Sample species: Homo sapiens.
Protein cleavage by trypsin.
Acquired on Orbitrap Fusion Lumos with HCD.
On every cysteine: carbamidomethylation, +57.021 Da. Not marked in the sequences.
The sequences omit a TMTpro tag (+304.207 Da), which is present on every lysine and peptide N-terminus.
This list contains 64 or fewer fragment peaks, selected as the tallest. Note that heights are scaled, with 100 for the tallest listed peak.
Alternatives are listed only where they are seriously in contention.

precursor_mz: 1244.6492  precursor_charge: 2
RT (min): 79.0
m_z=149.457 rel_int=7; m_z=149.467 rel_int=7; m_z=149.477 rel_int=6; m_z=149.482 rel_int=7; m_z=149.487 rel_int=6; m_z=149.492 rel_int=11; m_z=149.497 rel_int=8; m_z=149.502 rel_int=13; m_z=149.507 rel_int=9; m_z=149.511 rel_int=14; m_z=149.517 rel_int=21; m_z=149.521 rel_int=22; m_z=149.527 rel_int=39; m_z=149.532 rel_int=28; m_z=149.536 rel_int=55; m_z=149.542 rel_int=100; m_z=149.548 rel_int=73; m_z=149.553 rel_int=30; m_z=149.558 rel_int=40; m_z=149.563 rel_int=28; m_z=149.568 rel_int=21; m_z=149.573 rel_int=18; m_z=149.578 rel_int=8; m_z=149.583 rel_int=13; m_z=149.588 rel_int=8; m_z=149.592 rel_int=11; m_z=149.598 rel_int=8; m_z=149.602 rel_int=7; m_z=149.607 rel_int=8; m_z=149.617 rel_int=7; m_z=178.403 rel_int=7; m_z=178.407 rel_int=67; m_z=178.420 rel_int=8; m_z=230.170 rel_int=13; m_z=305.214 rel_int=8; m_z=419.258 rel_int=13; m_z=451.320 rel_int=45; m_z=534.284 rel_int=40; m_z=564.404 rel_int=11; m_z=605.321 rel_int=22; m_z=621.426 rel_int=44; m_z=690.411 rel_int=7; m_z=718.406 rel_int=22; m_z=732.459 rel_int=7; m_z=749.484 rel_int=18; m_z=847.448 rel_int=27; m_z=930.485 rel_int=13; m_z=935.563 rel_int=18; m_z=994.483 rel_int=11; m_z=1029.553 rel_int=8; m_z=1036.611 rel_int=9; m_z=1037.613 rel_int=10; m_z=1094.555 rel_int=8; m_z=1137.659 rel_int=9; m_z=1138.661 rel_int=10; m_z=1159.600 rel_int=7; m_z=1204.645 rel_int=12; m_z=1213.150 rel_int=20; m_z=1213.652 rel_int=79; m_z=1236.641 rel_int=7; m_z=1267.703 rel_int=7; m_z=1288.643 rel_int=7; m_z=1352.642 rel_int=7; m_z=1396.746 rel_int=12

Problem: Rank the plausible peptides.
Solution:
1) NDALEM(ox)VEETTWQGLK (near certain, 99%)

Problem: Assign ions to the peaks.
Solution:
m/z 305.21: tag ion
m/z 419.26: b1
m/z 451.32: y1
m/z 534.28: b2
m/z 564.40: y2
m/z 605.32: b3
m/z 621.43: y3
m/z 690.41: a4
m/z 718.41: b4
m/z 732.46: y4-NH3
m/z 749.48: y4
m/z 847.45: b5
m/z 930.49: b6-CH4SO
m/z 935.56: y5
m/z 994.48: b6
m/z 1029.55: b7-CH4SO
m/z 1036.61: y6
m/z 1037.61: y6 iso1
m/z 1137.66: y7
m/z 1138.66: y7 iso1

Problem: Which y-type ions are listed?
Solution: y1, y2, y3, y4, y5, y6 and y7.

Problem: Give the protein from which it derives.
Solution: Very long-chain specific acyl-CoA dehydrogenase, mitochondrial (ACADVL, P49748), residues 122 to 137.